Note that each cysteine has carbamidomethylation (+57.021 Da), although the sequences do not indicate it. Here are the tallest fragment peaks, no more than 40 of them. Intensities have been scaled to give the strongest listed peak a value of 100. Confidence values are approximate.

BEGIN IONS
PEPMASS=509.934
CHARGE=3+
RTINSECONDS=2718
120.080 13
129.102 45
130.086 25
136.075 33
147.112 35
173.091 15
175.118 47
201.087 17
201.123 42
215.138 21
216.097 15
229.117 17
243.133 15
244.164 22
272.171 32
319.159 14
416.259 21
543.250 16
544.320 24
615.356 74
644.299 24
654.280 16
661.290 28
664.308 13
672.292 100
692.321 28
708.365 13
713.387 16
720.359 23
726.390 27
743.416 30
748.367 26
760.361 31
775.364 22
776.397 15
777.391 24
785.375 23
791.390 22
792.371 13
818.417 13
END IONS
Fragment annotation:
175.118 y1
416.259 y3
543.250 b4
544.320 y4
615.356 y5
644.299 a5
654.280 b5-H2O
672.292 b5
726.390 y6-NH3
743.416 y6
785.375 b6
Peptide matches:
- QREEEIQAQLQR - confident
Bonds covered: 7 of 11
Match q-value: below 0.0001
Source protein: Armadillo repeat-containing protein 3 (MEDL_57363, A0A8S3UNT4)
Residues: 723-734
Measured neutral mass: 1526.780 Da

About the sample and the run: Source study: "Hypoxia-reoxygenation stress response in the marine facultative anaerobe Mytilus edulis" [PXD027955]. The sample was prepared from Mytilus edulis. Sample conditions: material: digestive gland mitochondria; extract: phosphoprotein enrichment; treatment: normoxic control. Proteolysis was carried out with trypsin. What were the spectra measured on? Q Exactive.